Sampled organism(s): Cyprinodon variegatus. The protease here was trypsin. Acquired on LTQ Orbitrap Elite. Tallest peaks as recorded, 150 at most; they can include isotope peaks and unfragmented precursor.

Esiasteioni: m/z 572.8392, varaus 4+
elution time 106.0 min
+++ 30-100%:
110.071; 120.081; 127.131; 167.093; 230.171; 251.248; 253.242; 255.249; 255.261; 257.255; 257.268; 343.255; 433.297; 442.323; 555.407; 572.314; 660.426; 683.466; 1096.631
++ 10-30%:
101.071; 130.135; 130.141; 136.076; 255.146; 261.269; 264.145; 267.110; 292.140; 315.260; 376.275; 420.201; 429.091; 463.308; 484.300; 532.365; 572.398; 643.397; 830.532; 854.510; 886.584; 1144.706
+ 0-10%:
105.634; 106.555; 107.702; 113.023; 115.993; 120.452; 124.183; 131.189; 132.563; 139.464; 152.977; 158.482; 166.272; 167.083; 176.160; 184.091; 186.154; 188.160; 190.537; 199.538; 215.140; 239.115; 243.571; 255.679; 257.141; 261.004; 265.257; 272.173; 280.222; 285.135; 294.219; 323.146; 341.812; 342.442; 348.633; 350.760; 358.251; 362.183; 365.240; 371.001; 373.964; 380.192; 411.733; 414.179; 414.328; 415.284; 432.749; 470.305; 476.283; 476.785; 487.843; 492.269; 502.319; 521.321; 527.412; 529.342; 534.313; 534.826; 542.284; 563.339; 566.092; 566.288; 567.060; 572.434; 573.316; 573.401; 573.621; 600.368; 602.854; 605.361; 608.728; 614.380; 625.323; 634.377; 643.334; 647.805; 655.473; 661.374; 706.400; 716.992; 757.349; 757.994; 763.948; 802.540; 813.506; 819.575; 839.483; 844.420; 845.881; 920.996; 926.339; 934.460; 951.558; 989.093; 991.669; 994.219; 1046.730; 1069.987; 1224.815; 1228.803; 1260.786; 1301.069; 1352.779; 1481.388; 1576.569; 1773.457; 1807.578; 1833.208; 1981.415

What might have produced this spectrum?
[+229.1629]-IVIQFHELQPH[+57.0215]QVGK[+229.1629] 90%

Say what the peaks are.
376.275 [y1] | 433.297 [y2] | 532.365 [y3] | 660.426 [y4] | 854.510 [y5] | 951.558 [y6] | 476.283 [y6++] | 661.374 [y9++] | 343.255 [b1] | 442.323 [b2] | 555.407 [b3] | 683.466 [b4] | 830.532 [b5] | 484.300 [b6++] | 1096.631 [b7] | 605.361 [b8++] | 415.284 [y2-H2O] | 643.397 [y4-NH3] | 813.506 [b5-NH3] | 315.260 [a1] | 414.328 [a2] | 527.412 [a3] | 655.473 [a4] | 802.540 [a5] | 362.183 [internal HEL-H2O] | 380.192 [internal HEL] | 414.179 [internal FHE] | 420.201 [internal QPH[+57.0215]] | 101.071 [imm. Q] | 110.071 [imm. H] | 120.081 [imm. F] | 230.171 [whole tag] | 127.131 [tag reporter] | 130.135 [tag reporter] | 130.141 [tag reporter]

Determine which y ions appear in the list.
y1, y2, y3, y4, y5, y6 and y9.

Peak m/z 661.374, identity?
m/z 661.374 is due to y9++, that is, the last 9 residues (ELQPHQVGK), charge 2+.

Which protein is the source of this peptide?
D-dopachrome decarboxylase (A0A3Q2CSB7), residues 96 to 110.